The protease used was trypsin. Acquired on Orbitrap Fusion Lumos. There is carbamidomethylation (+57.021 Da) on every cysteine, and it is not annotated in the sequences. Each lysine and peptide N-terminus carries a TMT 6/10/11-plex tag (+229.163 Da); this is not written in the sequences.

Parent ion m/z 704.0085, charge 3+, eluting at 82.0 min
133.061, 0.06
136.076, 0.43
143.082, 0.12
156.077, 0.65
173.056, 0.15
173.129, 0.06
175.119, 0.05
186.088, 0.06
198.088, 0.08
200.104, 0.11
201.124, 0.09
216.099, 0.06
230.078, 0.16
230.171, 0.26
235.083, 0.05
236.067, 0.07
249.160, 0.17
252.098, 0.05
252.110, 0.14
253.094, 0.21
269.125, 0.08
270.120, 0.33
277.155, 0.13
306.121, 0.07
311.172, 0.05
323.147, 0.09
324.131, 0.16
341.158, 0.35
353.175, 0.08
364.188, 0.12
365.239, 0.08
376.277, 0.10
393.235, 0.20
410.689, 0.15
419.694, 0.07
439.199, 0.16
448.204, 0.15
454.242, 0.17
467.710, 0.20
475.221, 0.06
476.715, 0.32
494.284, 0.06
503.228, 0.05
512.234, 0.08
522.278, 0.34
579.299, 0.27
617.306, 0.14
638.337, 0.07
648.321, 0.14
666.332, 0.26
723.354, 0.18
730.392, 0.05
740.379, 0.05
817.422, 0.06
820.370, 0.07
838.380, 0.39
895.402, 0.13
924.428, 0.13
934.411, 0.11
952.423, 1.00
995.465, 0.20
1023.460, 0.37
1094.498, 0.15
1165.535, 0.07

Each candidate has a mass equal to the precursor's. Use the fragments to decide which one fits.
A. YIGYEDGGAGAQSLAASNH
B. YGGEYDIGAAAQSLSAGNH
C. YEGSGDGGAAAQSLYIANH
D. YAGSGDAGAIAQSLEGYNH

Answer: C, YEGSGDGGAAAQSLYIANH.

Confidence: high
Fragment ions:
952.423 → b8
156.077 → y1
136.076 → immonium Y
838.380 → b6
1023.460 → b9
341.158 → y3
522.278 → b2
270.120 → y2
579.299 → b3
666.332 → b4
230.171 → cleaved tag
253.094 → y2-NH3
995.465 → a9
393.235 → b1
723.354 → b5
249.160 → int(LY-CO)
454.242 → y4
230.078 → int(GDG)
324.131 → y3-NH3
1094.498 → b10
173.056 → int(GD)
648.321 → b4-H2O
617.306 → y5
252.110 → y2-H2O
924.428 → a8
895.402 → b7
277.155 → int(LY)
364.188 → int(SLY)
143.082 → int(AA)
934.411 → b8-H2O
200.104 → int(AQ)
201.124 → int(SL)
323.147 → y3-H2O
198.088 → int(QS-H2O)
365.239 → a1
638.337 → a4
820.370 → b6-H2O
1165.535 → b11
186.088 → int(AN)
173.129 → int(SL-CO)
494.284 → a2
817.422 → y7
216.099 → int(QS)
730.392 → y6